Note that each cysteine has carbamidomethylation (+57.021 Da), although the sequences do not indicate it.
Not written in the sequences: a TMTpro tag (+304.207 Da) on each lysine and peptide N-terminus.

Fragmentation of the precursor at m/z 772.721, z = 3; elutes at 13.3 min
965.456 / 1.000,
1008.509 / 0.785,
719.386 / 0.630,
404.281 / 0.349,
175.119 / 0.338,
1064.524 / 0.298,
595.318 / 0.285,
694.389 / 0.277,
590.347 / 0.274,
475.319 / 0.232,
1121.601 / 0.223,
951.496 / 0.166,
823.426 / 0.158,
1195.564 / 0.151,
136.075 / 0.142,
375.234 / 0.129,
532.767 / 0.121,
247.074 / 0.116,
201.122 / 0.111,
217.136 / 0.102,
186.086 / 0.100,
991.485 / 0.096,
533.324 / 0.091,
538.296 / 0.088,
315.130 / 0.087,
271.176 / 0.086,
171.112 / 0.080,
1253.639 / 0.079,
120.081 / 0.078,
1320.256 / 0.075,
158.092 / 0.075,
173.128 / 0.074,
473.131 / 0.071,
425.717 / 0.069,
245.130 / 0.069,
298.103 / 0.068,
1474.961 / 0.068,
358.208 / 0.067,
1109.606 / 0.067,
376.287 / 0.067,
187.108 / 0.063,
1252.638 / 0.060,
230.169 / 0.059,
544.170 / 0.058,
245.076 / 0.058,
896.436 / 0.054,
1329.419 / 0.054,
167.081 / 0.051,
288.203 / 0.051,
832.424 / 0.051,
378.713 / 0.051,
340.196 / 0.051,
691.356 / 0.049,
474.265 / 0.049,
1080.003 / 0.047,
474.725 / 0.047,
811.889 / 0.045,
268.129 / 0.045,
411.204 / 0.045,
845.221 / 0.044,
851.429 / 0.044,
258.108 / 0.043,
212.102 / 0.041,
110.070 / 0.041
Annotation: b6 at 965.456 | y9 at 1008.509 | b4 at 719.386 | b1 at 404.281 | y1 at 175.119 | b7 at 1064.524 | y5 at 595.318 | y6 at 694.389 | b3 at 590.347 | b2 at 475.319 | y10 at 1121.601 | y8 at 951.496 | y7 at 823.426 | b8 at 1195.564 | immonium Y at 136.075 | y3 at 375.234 | internal MD at 247.074 | internal SI at 201.122 | internal ML-CO at 217.136 | internal GQ at 186.086 | y9-NH3 at 991.485 | y4 at 538.296 | internal GQE at 315.130 | y2-NH3 at 271.176 | internal LG at 171.112 | y11 13C at 1253.639 | y1-NH3 at 158.092 | internal SI-CO at 173.128 | internal ML at 245.130 | y3-NH3 at 358.208 | a1 at 376.287 | y11 at 1252.638 | internal DE at 245.076 | y2 at 288.203 | b5-H2O at 832.424 | internal QE at 258.108
Possible sequences:
  VADEMDVMLGQEVGYSIR [0.99]
Modifications: only the fixed ones; Chemical formula: C93[13C]7H163N23[15N]2O33S2; Calculated mass: 2315.1462 Da; Backbone bonds with an ion: 16 of 17; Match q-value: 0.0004; Source protein: ATP-dependent RNA helicase DHX15 (DHX15, O43143); Observed mass: 2315.141 Da; Order taken from the database: M5-D6

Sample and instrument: Species: Homo sapiens. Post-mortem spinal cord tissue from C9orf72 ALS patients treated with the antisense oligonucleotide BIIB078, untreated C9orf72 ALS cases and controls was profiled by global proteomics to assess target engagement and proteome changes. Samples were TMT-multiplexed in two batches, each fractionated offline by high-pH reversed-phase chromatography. Peptides were generated by digestion with trypsin. Acquired on Orbitrap Astral with HCD.